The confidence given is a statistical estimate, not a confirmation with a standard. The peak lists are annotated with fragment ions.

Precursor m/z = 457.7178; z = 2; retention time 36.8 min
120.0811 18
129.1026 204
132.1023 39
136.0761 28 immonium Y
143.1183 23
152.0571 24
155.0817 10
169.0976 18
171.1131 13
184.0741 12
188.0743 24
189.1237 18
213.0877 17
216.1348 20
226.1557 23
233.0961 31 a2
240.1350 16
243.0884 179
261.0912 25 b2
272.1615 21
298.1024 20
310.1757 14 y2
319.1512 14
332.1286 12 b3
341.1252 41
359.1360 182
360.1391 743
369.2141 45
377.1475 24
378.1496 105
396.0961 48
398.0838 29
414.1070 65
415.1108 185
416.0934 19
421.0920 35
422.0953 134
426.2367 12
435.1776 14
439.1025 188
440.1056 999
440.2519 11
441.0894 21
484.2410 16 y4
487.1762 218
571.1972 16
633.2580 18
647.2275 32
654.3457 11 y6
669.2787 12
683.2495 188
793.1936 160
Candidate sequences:
1. MEAVSSKY, 90%
Elemental formula: C39H63N9O14S
Calculated mass: 913.4215 Da
Intensity explained: 3%
Bonds covered: 4 of 7
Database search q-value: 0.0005
Protein: NADP-dependent malic enzyme (ME1, P48163)
Protein's organism: Homo sapiens
Precursor neutral mass: 913.421 Da

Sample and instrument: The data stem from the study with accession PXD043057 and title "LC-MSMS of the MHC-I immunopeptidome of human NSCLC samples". The sample was prepared from Homo sapiens. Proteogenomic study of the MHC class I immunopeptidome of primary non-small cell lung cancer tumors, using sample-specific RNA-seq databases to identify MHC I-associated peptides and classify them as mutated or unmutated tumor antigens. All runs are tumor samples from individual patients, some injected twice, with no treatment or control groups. Sample conditions: material: lung tumor tissue; clinical group: non-small cell lung carcinoma; extract: MHC class I immunoprecipitation (W6/32), eluted peptides. The peptides were analyzed without enzymatic digestion. The measurements were made on orbitrap.